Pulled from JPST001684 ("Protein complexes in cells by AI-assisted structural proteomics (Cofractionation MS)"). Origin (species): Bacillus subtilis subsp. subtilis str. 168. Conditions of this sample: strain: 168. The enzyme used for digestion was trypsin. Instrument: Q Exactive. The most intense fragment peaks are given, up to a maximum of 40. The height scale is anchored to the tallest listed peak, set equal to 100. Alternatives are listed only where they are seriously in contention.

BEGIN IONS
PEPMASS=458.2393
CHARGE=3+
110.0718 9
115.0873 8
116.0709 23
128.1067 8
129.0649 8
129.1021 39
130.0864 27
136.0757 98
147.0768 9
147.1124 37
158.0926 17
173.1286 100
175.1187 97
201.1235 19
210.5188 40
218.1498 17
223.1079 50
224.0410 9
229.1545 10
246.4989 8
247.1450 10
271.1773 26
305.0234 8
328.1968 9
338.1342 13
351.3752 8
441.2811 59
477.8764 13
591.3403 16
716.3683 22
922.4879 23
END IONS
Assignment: ISSYSMLHHVAK, very likely
Formula: C61H97N17O17S | Monoisotopic mass: 1371.6969 Da | Matched intensity: 47% | Bonds covered: 5 of 11 | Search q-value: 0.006 | From protein: Surfactin synthase subunit 2 (srfAB, Q04747) | Residues: 1407-1418 | Taxon: Bacillus subtilis | Precursor neutral mass: 1371.696 Da | Stretches of unproven order: I1-S2, S3-Y4, S5-L7, H8-V10
Assignments: 110.0718 = imm(H); 129.1021 = y1-H2O; 130.0864 = y1-NH3; 136.0757 = imm(Y); 147.1124 = y1; 173.1286 = a2; 201.1235 = b2; 218.1498 = y2; 338.1342 = int. SSY; 591.3403 = y5; 922.4879 = y8